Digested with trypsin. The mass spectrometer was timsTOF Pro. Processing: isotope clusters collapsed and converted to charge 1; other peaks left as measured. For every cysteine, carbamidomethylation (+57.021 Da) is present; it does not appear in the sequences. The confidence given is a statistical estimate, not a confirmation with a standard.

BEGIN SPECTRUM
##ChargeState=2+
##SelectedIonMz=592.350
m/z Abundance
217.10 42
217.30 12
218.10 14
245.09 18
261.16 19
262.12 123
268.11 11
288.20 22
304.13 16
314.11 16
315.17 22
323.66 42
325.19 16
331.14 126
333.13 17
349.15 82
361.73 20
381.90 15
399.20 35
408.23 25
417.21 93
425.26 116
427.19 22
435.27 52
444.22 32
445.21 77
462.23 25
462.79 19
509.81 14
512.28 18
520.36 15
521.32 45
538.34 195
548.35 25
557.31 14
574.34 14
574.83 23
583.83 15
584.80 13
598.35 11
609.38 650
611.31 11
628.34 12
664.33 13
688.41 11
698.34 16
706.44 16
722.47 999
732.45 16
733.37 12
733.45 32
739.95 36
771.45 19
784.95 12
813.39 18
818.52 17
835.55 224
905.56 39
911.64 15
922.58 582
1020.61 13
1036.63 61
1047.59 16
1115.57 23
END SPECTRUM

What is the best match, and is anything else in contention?
FNSILALHLR (confidence 99%)

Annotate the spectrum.
b2-NH3 245.09
b2 262.12
y2 288.20
int(NSI) 315.17
b3-H2O 331.14
b3 349.15
y6(2+) 361.73
y3-NH3 408.23
y3 425.26
int(LALH) 435.27
b4-H2O 444.22
b4-NH3 445.21
b4 462.23
y9-H2O(2+) 509.81
y4-NH3 521.32
y4 538.34
parent-NH3(2+) 583.83
y5 609.38
b6-H2O 628.34
y6 722.47
y7-NH3 818.52
y7 835.55
y8-NH3 905.56
y8 922.58
y9 1036.63

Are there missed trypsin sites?
There are none.